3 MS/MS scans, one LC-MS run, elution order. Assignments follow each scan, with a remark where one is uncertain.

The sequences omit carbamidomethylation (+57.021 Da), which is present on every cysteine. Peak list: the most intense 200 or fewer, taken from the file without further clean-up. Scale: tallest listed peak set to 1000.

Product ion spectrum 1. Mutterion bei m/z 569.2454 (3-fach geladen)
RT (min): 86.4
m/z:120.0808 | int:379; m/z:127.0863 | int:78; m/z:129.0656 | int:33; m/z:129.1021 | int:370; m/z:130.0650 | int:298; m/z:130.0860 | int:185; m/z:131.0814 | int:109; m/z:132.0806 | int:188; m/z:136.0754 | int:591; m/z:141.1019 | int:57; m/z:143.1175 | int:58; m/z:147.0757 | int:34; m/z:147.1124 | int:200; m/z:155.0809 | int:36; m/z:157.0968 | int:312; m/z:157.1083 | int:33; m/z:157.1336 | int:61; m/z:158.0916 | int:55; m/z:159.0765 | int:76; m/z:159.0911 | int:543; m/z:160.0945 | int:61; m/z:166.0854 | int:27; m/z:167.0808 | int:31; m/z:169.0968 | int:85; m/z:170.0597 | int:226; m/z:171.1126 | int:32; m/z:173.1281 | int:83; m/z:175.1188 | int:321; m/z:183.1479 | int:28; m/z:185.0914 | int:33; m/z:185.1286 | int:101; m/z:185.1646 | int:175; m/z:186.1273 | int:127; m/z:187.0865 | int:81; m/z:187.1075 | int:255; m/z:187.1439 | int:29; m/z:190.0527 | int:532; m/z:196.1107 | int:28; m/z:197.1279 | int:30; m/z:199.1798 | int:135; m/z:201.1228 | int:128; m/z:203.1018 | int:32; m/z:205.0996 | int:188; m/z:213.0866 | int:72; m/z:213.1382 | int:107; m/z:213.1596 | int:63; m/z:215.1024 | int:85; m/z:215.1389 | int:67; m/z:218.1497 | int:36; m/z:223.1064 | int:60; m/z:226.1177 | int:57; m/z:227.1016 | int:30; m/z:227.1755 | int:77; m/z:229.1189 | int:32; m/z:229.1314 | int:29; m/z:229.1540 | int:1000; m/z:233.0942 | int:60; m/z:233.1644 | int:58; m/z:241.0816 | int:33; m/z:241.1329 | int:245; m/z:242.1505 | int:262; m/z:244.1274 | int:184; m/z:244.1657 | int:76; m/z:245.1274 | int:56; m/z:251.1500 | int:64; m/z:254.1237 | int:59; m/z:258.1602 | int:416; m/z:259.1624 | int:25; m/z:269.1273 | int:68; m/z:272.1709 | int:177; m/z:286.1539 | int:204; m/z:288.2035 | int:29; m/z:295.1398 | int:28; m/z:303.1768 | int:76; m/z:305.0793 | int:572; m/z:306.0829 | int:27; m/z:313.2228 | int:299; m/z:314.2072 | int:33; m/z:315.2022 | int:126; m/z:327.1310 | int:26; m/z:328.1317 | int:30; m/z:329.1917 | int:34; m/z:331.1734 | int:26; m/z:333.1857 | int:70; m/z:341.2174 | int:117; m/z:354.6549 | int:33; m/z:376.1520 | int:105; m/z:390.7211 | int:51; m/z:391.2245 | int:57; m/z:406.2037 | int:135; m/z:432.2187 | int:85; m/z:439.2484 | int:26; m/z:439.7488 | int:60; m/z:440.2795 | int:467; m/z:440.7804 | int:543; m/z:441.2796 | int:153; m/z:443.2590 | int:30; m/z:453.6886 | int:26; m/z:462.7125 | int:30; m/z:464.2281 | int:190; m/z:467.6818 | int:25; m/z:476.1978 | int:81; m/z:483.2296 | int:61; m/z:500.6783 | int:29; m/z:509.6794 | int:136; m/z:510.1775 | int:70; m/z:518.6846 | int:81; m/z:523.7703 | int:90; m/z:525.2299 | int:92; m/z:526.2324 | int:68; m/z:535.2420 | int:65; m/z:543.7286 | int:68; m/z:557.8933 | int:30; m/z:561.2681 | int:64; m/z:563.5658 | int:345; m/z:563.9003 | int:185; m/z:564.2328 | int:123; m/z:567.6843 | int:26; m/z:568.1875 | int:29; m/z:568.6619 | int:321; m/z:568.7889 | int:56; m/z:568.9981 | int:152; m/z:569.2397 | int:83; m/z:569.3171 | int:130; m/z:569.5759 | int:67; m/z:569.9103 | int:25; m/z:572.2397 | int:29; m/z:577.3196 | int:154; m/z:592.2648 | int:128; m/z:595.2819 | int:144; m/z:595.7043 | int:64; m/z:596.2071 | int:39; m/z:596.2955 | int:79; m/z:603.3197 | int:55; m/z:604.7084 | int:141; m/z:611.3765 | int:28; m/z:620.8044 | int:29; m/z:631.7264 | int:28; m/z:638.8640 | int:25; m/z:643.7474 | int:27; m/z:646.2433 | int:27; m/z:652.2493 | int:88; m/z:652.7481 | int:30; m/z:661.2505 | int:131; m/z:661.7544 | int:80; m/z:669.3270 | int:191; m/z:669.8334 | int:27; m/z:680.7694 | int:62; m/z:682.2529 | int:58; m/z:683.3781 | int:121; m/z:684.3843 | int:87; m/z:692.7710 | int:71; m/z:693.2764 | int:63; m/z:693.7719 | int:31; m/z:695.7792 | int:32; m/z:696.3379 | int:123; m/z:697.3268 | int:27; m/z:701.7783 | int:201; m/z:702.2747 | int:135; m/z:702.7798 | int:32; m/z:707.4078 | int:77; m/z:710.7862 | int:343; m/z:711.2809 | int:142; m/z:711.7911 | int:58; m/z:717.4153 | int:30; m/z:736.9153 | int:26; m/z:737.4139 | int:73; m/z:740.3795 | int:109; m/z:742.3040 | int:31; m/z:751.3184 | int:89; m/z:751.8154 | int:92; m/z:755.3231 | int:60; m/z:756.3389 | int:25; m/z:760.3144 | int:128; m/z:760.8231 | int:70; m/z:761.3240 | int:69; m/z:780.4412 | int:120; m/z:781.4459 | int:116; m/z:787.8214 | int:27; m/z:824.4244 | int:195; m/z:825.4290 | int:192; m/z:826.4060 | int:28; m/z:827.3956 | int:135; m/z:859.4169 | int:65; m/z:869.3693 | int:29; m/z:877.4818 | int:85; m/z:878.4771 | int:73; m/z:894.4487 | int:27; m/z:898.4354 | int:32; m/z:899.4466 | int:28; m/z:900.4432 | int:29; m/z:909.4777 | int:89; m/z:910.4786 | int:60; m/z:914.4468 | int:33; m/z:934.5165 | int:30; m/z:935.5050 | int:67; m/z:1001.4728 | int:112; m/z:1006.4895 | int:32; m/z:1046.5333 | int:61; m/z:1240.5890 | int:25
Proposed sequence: WVVIGDENYGEGSSR + a potassium ion in place of a proton (+37.956 Da) (site open) [90%]
Peak labels: 136.0754 immonium Y, 157.1083 y1-18, 158.0916 y1-17, 159.0911 immonium W, 160.0945 immonium W M+1, 166.0854 y3-18^2, 175.1188 y1, 258.1602 a2, 259.1624 a2 M+1, 286.1539 b2, 331.1734 y3-18, 406.2037 y4, 509.6794 y9-18^2, 510.1775 y9-18^2 M+1, 518.6846 y9^2, 535.2420 y5, 563.5658 p-17^3, 563.9003 p-17^3 M+1, 564.2328 p-17^3 M+2, 569.2397 p^3, 569.5759 p^3 M+1, 569.9103 p^3 M+2, 592.2648 y6, 595.7043 y11-18^2, 596.2071 y11-18^2 M+1, 604.7084 y11^2, 652.2493 y12-18^2, 652.7481 y12-18^2 M+1, 661.2505 y12^2, 661.7544 y12^2 M+1, 701.7783 y13-18^2, 702.2747 y13-18^2 M+1, 702.7798 y13-18^2 M+2, 710.7862 y13^2, 751.3184 y14-18^2, 751.8154 y14-17^2, 755.3231 y7, 760.3144 y14^2, 760.8231 y14^2 M+1, 761.3240 y14^2 M+2, 869.3693 y8

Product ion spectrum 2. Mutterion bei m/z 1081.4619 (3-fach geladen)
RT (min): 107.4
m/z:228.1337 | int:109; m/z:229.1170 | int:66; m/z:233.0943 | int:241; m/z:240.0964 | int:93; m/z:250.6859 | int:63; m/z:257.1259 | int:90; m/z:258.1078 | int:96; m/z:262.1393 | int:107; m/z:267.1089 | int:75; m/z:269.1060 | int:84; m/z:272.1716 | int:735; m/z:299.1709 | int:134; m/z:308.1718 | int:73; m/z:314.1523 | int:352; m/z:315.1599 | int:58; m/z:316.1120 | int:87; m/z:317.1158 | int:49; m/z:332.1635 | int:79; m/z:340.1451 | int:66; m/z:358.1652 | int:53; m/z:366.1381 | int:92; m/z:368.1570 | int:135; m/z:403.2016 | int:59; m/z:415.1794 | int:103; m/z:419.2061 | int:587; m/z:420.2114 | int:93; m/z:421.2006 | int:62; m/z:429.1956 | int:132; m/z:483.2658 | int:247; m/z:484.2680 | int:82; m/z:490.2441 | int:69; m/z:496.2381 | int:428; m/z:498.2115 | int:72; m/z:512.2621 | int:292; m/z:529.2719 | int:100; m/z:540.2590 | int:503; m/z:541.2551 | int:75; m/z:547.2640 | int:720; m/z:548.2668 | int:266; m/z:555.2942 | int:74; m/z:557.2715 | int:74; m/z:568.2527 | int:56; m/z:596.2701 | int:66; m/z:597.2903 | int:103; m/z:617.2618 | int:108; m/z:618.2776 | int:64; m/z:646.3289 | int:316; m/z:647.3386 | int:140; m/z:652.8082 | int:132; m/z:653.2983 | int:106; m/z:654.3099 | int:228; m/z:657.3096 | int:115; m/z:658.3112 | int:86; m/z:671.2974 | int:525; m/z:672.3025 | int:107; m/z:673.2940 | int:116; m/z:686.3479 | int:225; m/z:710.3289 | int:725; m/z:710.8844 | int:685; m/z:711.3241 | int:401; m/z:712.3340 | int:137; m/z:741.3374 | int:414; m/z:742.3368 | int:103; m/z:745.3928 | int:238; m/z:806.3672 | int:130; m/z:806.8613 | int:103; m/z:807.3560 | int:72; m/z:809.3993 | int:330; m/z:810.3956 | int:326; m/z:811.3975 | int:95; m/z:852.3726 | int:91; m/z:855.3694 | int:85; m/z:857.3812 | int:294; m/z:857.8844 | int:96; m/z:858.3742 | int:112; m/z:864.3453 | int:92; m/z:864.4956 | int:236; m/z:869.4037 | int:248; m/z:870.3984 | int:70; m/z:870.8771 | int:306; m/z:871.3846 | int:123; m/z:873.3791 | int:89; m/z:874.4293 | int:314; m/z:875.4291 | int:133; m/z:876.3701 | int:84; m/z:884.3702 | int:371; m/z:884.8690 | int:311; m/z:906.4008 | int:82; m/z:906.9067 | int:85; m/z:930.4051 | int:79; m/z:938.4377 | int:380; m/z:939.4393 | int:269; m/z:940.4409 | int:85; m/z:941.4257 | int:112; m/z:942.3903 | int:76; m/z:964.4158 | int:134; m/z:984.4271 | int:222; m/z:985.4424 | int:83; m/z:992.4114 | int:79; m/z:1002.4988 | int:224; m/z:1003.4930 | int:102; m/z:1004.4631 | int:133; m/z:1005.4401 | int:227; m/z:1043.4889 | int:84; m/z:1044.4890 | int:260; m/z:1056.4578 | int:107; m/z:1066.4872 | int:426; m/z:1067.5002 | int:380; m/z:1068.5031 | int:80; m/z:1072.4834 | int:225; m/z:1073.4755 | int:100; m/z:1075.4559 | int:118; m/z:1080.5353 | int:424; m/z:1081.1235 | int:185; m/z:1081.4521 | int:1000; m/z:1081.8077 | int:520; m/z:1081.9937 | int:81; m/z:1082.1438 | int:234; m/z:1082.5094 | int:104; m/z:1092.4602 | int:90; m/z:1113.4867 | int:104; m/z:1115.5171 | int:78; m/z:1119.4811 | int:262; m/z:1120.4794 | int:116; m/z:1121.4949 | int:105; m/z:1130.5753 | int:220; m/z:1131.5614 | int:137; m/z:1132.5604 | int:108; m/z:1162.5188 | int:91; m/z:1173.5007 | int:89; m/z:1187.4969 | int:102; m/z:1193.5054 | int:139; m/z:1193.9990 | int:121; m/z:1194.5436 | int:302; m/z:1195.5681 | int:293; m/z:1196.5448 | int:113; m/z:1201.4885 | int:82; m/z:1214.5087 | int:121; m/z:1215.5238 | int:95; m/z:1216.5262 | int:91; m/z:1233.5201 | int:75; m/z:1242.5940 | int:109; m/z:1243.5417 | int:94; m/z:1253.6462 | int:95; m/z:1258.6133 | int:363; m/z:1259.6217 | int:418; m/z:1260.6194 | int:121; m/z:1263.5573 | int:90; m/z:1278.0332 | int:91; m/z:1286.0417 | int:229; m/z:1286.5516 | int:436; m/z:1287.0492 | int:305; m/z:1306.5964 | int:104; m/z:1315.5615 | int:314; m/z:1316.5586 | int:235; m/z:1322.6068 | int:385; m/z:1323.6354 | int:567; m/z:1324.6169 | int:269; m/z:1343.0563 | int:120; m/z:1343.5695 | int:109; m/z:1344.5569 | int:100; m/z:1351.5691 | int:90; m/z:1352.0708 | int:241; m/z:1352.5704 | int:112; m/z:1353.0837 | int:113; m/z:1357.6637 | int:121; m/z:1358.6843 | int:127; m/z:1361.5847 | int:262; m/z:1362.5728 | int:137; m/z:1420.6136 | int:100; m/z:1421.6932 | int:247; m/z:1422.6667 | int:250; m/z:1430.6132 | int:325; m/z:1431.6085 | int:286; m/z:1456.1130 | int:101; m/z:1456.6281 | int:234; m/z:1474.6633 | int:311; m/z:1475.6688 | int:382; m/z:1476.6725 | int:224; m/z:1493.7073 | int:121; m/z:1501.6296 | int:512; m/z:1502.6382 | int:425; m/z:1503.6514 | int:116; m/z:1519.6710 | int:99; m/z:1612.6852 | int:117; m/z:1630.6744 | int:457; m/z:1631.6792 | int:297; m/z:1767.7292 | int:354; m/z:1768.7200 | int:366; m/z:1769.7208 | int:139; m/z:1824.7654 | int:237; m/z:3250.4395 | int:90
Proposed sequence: MTVAHMWFDNQ[+0.9840]IHEADTTEDQSGTSFDK [40%] or MTVAHMWFDN[+0.9840]QIHEADTTEDQSGTSFDK [35%] or MTVAHMWFDNQIHEADTTEDQSGTSFDK picked at isotope +1 [5%]
Peak labels under the best match: 233.0943 b2, 262.1393 y2, 308.1718 int(VAH), 314.1523 b3-18, 316.1120 int(EAD), 332.1635 b3, 340.1451 int(AHM), 403.2016 b4, 429.1956 b7^2, 496.2381 y4, 512.2621 a5, 540.2590 b5, 597.2903 y5, 617.2618 b10^2, 653.2983 b6-18, 654.3099 y6, 671.2974 b6, 672.3025 b6 M+1, 741.3374 y7, 742.3368 y7 M+1, 852.3726 y8-17, 857.3812 b7, 869.4037 y8, 884.3702 y16^2, 884.8690 y16^2 M+1, 964.4158 b16^2, 984.4271 y9, 1004.4631 b8, 1005.4401 y18^2, 1056.4578 b18-18^2, 1075.4559 p-18^3, 1113.4867 y10, 1119.4811 b9, 1120.4794 b9 M+1, 1187.4969 b20^2, 1193.5054 y21^2, 1193.9990 y21^2 M+1, 1214.5087 y11, 1233.5201 b10, 1278.0332 y22-17^2, 1286.0417 b22-18^2, 1286.5516 y22^2, 1287.0492 y22^2 M+1, 1315.5615 y12, 1316.5586 y12 M+1, 1343.0563 y23-18^2, 1343.5695 y23-18^2 M+1, 1352.0708 y23^2, 1352.5704 y23^2 M+1, 1353.0837 y23^2 M+2, 1420.6136 y24^2, 1430.6132 y13, 1431.6085 y13 M+1, 1456.1130 y25^2, 1475.6688 b12, 1476.6725 b12 M+1, 1501.6296 y14, 1502.6382 y14 M+1, 1503.6514 y14 M+2, 1612.6852 b13, 1630.6744 y15, 1631.6792 y15 M+1, 1767.7292 y16, 1768.7200 y16 M+1, 1769.7208 y16 M+2

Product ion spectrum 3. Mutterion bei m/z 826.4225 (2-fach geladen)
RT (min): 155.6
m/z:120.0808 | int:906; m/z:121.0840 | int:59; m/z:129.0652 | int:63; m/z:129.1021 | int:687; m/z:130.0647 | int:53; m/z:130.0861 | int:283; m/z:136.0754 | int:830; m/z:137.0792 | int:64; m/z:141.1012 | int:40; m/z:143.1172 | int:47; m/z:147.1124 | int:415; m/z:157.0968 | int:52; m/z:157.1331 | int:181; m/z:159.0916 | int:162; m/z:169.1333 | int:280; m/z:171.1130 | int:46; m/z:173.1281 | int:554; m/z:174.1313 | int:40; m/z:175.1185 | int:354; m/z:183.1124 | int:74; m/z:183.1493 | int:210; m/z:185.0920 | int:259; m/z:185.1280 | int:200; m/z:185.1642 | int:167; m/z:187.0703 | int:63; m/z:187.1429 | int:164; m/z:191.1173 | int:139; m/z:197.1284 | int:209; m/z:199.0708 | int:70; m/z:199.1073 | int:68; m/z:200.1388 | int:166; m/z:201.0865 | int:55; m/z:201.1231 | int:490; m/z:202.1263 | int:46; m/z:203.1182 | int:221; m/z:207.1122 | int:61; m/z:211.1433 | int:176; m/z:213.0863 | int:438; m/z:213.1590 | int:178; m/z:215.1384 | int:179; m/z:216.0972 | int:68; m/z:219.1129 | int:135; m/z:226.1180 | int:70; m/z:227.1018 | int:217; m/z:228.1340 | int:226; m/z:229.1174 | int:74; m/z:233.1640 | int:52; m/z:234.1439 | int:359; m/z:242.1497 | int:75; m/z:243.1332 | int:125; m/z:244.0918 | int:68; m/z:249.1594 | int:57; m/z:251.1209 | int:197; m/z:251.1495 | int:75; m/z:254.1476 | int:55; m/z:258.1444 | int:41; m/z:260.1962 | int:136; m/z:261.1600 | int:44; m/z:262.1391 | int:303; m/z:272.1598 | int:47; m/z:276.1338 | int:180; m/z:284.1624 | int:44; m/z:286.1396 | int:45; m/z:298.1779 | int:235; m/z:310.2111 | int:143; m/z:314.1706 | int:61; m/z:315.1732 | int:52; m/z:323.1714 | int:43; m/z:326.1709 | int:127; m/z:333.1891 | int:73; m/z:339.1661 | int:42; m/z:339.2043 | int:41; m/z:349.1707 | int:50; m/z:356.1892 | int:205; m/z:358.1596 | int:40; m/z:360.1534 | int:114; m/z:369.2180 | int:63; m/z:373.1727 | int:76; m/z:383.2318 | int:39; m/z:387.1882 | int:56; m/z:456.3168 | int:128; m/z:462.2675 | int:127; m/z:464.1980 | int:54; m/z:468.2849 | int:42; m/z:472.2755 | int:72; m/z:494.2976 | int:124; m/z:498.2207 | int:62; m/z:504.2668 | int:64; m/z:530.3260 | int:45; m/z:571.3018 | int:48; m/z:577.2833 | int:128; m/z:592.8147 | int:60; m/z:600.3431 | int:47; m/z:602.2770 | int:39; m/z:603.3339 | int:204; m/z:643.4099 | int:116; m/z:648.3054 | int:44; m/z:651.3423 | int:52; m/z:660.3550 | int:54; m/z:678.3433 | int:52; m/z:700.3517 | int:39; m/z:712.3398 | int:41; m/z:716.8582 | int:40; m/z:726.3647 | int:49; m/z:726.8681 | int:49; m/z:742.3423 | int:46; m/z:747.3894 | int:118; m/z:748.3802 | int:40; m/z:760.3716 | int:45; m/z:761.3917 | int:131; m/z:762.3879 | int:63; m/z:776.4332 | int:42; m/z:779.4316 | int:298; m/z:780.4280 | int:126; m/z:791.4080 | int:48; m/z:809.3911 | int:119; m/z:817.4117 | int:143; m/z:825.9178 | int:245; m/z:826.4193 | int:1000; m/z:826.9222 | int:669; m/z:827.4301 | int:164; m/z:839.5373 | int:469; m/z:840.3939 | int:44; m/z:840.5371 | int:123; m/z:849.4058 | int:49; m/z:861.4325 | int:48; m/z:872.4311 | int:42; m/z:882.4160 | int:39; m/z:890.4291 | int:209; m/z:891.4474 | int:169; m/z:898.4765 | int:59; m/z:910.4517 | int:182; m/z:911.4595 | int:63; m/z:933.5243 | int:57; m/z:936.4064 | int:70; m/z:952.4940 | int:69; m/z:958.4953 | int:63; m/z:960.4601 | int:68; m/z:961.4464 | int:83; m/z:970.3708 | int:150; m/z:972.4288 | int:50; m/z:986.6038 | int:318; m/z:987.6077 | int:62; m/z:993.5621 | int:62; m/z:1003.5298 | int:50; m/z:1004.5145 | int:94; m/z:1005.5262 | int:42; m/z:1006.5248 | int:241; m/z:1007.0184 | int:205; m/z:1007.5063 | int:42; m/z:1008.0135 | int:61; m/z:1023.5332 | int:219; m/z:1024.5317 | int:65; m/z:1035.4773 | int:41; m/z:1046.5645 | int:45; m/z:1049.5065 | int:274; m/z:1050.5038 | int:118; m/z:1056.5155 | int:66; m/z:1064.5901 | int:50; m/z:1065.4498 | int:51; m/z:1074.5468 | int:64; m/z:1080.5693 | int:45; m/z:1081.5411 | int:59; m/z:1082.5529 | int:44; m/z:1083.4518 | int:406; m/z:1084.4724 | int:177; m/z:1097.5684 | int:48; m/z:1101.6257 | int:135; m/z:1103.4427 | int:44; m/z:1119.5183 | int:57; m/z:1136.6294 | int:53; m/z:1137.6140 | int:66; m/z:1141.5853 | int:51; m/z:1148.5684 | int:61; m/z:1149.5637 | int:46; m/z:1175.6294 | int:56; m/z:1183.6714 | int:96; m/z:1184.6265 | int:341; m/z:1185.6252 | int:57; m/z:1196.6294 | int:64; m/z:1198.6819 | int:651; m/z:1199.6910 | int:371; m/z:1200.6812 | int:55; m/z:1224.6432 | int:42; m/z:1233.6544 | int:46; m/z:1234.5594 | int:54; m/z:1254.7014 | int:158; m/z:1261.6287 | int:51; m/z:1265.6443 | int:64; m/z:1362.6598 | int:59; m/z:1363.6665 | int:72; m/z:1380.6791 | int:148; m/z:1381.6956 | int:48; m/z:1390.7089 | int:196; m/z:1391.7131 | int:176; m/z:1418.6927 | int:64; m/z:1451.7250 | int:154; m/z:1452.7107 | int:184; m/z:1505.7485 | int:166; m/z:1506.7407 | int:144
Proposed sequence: SLADELALVDVLEDK plus a sodium ion in place of a proton (+21.982 Da), site not determined [90%]
Peak labels: 129.1021 y1-18, 130.0861 y1-17, 147.1124 y1, 173.1281 a2, 174.1313 a2 M+1, 183.1124 b2-18, 201.1231 b2, 202.1263 b2 M+1, 254.1476 b3-18, 262.1391 y2, 272.1598 b3, 314.1706 int(ELA), 358.1596 int(DEL), 373.1727 y3-18, 387.1882 b4, 498.2207 b5-18, 504.2668 y4, 603.3339 y5, 700.3517 b7, 726.3647 y13^2, 726.8681 y13^2 M+1, 817.4117 p-18^2, 826.4193 p^2, 826.9222 p^2 M+1, 827.4301 p^2 M+2, 952.4940 y8, 1023.5332 y9, 1024.5317 y9 M+1, 1049.5065 b10, 1050.5038 b10 M+1, 1136.6294 y10, 1148.5684 b11, 1149.5637 b11 M+1, 1265.6443 y11, 1362.6598 y12-18, 1363.6665 y12-17, 1380.6791 y12, 1390.7089 b13, 1391.7131 b13 M+1, 1451.7250 y13, 1505.7485 b14, 1506.7407 b14 M+1

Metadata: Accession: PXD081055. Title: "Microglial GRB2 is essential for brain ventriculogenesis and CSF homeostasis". Organism of origin: Mus musculus. Whole brain lysed in RIPA, reduced, alkylated, chloroform/methanol precipitated, LysC/trypsin digested, C18 desalted; nanoLC (nanoACQUITY C18, 180 min gradient) on Q Exactive Plus, data-dependent top-20 HCD, label-free quantification. Recorded for this sample: material: whole brain; genotype: wild type (Grb2 fl/fl control). The proteins had been digested by trypsin. The fragmentation method was HCD, and the measurements were made on Q Exactive Plus.